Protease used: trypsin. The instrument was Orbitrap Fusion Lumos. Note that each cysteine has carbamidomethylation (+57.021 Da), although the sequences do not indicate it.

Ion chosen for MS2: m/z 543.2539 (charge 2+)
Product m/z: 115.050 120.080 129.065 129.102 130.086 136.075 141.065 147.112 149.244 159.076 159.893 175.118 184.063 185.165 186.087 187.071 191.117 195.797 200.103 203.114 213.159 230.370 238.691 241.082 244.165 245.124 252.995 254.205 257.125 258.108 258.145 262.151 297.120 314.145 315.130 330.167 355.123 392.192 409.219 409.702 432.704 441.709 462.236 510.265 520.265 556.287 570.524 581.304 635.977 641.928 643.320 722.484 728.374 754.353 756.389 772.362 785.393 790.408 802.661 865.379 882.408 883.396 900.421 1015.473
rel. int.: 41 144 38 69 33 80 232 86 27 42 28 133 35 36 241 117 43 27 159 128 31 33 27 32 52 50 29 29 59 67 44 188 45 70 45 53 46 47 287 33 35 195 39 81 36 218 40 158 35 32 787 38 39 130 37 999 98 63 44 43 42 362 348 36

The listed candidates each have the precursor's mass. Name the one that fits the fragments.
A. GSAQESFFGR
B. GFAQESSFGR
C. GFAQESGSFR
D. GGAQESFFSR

D fits best.

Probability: 99%
Assignments: b2 (115.050), F immonium (120.080), internal-GA (129.065), y1 (175.118), b3 (186.087), internal-AQ (200.103), y2-NH3 (245.124), internal-GAQ (257.125), internal-QE (258.108), y2 (262.151), b4-NH3 (297.120), b4 (314.145), y3-NH3 (392.192), y3 (409.219), y7-H2O(2+) (441.709), y4 (556.287), y5 (643.320), y6-H2O (754.353), y6 (772.362), y7-H2O (882.408), y7-NH3 (883.396), y7 (900.421)
Probably co-isolated: ADDGFATAYR (2+), giving b2 (187.071), y4 (510.265), y5 (581.304), y6 (728.374), y7 (785.393)